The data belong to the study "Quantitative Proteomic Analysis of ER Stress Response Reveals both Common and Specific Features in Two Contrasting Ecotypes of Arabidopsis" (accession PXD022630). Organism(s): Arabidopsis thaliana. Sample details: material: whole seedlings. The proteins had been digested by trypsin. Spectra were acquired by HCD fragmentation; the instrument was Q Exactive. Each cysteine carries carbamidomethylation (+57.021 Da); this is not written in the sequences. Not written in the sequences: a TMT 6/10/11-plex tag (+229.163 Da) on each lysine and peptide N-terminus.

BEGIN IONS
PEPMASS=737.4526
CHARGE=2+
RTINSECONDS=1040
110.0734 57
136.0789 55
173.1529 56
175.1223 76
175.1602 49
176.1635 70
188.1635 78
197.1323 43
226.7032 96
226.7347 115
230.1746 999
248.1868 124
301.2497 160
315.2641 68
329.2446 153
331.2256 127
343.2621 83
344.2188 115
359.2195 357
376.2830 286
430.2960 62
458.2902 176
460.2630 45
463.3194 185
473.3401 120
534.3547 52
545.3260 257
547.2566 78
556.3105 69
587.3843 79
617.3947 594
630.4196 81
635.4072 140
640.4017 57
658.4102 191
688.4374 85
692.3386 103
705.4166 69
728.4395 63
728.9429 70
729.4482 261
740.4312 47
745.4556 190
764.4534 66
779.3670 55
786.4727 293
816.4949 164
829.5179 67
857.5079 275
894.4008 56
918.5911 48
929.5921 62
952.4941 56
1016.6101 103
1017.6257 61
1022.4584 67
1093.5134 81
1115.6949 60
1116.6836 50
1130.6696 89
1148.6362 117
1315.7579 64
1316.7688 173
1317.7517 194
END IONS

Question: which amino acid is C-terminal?
The residue is lysine (K).

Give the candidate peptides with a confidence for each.
1. EVSLAGAPGSK (very strong)

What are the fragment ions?
m/z 230.1746: whole tag
m/z 331.2256: a(1)+
m/z 359.2195: b(1)+
m/z 376.2830: y(1)+
m/z 430.2960: a(2)+
m/z 458.2902: b(2)+
m/z 463.3194: y(2)+
m/z 545.3260: b(3)+
m/z 617.3947: y(4)+
m/z 630.4196: a(4)+
m/z 640.4017: b(4)-H2O+
m/z 658.4102: b(4)+
m/z 688.4374: y(5)+
m/z 728.4395: p-H2O++
m/z 728.9429: p-NH3++
m/z 729.4482: b(5)+
m/z 745.4556: y(6)+
m/z 786.4727: b(6)+
m/z 816.4949: y(7)+
m/z 829.5179: a(7)+
m/z 857.5079: b(7)+
m/z 1016.6101: y(9)+
m/z 1017.6257: y(9)+ 13C
m/z 1115.6949: y(10)+
m/z 1116.6836: y(10)+ 13C